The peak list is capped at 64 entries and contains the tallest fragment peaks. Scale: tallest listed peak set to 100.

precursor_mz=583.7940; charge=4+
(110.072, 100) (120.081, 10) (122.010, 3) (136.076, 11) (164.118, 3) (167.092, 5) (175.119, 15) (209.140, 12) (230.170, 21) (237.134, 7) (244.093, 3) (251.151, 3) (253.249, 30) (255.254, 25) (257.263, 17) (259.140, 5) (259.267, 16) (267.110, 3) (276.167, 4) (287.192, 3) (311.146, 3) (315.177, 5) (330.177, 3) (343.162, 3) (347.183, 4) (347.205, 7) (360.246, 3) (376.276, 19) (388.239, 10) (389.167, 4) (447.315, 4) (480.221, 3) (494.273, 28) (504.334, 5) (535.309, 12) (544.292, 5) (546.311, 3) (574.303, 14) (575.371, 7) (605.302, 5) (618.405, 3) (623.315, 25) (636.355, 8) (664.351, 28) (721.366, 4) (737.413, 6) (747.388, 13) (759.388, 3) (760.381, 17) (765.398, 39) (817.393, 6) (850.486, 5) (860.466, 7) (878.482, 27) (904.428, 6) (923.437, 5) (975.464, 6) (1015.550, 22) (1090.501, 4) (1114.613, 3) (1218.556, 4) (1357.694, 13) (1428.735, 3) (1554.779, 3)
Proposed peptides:
- [+229.1629]-GTFETIHVQDASGHEFATR: almost certain, 99%
Chemical formula: C99[13C]4H155N28[15N]O33 | Calculated monoisotopic mass: 2331.1447 Da | Share of listed intensity explained: 71% | Bonds covered: 18 of 18 | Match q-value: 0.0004 | Source protein: 40S ribosomal protein S4 (KIW84_076768, A0A9D4VXD6) | Neutral mass: 2331.147 Da | Stretches of unproven order: none
Fragment annotation: 110.072 immonium H, 120.081 immonium F, 175.119 y1, 209.140 int. HV-CO, 230.170 tag ion, 237.134 int. HV, 244.093 int. QD, 251.151 int. IH, 259.140 y2-NH3, 267.110 int. HE, 276.167 y2, 287.192 b1, 330.177 y3-NH3, 343.162 int. VQD, 347.205 y3, 360.246 a2, 388.239 b2, 480.221 int. HVQD, 494.273 y4, 535.309 b3, 605.302 y5-H2O, 623.315 y5, 636.355 a4, 664.351 b4, 747.388 b5-H2O, 760.381 y6, 765.398 b5, 817.393 y7, 850.486 a6, 860.466 b6-H2O, 878.482 b6, 904.428 y8, 975.464 y9, 1015.550 b7, 1090.501 y10, 1114.613 b8, 1218.556 y11, 1357.694 b10, 1428.735 b11, 1554.779 b13-H2O

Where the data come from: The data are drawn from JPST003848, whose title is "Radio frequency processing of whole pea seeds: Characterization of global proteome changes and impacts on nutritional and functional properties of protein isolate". Species sampled: Lathyrus oleraceus subsp. oleraceus. Recorded for this sample: material: seed protein isolate. The peptides result from digestion with trypsin. The mass spectrometer used for acquisition was Q Exactive.